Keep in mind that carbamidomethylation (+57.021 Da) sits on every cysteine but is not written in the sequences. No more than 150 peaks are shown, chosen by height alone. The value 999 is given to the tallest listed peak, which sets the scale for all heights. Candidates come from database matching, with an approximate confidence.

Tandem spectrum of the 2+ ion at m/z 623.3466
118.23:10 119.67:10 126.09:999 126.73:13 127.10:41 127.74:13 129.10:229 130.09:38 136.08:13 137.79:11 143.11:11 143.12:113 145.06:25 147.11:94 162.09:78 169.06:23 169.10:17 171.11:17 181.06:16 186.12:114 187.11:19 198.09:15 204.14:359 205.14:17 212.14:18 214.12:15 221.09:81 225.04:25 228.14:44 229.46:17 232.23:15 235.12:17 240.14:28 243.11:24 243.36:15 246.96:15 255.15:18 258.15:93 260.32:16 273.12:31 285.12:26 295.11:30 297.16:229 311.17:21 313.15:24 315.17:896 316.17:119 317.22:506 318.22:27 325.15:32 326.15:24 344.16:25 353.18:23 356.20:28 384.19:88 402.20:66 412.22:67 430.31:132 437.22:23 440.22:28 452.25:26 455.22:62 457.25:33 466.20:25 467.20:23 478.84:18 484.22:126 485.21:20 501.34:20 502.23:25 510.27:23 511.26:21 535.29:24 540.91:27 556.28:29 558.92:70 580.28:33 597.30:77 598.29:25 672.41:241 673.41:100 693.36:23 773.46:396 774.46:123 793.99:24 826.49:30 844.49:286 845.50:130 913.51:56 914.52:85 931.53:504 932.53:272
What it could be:
1) [Acetyl]-SGKSATGNAILGK (85%)
2) SGK[Acetyl]SATGNAILGK (10%)
Localization is not certain.
PTMs: acetylation on the N-terminus
Elemental formula: C52H92N16O19
Error: +5.0 ppm
Intensity explained: 66%
Precursor neutral mass: 1244.679 Da
Order taken from the database: S1-K3, G7-N8
Assignments for the leading candidate: 129.10 y1-18 | 130.09 y1-17 | 143.12 int(LG-28) | 147.11 y1 | 169.06 b2-18 | 171.11 int(LG) | 186.12 y2-18 | 187.11 y2-17 | 204.14 y2 | 205.14 y2 isotope | 243.11 int(GNA) | 273.12 int(TGN) | 297.16 b3-18 | 315.17 b3 | 316.17 b3 isotope | 317.22 y3 | 318.22 y3 isotope | 344.16 int(ATGN) | 356.20 int(GNAI) | 384.19 b4-18 | 402.20 b4 | 430.31 y4 | 455.22 b5-18 | 501.34 y5 | 672.41 y7 | 673.41 y7 isotope | 773.46 y8 | 774.46 y8 isotope | 826.49 y9-18 | 844.49 y9 | 845.50 y9 isotope | 931.53 y10 | 932.53 y10 isotope

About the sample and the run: The sample was prepared from Homo sapiens. enzyme=trypsin. Fragmentation was carried out by HCD.